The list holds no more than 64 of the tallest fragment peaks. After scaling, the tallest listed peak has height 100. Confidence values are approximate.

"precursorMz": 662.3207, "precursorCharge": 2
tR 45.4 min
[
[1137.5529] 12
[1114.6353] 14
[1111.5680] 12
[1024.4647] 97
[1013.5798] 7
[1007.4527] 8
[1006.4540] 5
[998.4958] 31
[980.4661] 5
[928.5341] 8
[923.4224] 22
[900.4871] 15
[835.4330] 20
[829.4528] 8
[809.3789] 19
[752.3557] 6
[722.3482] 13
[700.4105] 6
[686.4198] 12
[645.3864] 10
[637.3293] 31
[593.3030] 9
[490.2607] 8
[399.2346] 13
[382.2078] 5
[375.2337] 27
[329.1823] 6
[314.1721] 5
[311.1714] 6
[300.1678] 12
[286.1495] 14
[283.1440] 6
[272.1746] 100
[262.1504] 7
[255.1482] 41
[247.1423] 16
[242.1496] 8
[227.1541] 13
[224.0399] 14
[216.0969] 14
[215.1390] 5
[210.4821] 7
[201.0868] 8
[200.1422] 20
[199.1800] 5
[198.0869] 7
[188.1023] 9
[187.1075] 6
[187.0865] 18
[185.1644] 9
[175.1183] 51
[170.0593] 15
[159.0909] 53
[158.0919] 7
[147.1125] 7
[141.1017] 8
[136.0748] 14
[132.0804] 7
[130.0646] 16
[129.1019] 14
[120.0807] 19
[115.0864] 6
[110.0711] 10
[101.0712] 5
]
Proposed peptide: WITNGDFDLSR
How sure: 99%
Chemical formula: C59H86N16O19; Calculated mass: 1322.6255 Da; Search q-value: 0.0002; Neutral mass: 1322.627 Da; Stretches of unproven order: none
Peak assignments: 272.1746 (a2); 1024.4647 (y9); 159.0909 (immonium W); 175.1183 (y1); 637.3293 (y5); 375.2337 (y3); 923.4224 (y8); 120.0807 (immonium F); 809.3789 (y7); 216.0969 (internal-TN); 1137.5529 (y10); 300.1678 (b2); 188.1023 (internal-TN-28); 490.2607 (y4); 262.1504 (y2); 158.0919 (y1-17); 198.0869 (internal-TN-18); 752.3557 (y6); 329.1823 (internal-ITN); 311.1714 (internal-ITN-18); 215.1390 (internal-IT); 1006.4540 (y9-18)

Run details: Digest: trypsin. Acquisition instrument: Q Exactive HF.